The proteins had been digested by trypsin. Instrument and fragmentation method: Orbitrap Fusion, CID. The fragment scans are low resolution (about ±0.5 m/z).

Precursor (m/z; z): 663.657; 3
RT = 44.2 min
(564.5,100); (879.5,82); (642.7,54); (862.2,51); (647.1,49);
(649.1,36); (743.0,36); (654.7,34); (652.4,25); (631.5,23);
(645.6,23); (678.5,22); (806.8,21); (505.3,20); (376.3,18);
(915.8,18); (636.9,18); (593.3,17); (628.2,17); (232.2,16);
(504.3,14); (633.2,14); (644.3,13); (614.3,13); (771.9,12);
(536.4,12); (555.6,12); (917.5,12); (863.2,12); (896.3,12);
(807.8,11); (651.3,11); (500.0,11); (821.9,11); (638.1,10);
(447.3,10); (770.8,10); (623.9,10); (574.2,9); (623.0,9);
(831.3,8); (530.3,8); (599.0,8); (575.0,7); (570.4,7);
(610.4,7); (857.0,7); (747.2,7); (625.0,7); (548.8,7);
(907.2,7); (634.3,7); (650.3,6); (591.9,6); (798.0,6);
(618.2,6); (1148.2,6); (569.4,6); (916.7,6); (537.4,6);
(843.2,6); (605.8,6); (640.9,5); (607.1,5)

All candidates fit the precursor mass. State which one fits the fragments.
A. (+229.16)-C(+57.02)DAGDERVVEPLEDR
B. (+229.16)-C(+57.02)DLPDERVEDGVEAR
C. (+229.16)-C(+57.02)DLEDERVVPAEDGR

Candidate C. Counting the matched b and y ions gives 5 for A, 5 for B and 13 for C.

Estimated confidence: high, 99%
Assignments:
  232.2 y2
  644.3 y6
  500.0 y9^2+
  564.5 y10^2+
  743.0 y13^2+
  505.3 b2
  618.2 b3
  747.2 b4
  862.2 b5
  574.2 b7^2+
  623.9 b8^2+
  821.9 b12^2+
  879.5 b13^2+
  530.3 y5-NH3
  863.2 b5 iso1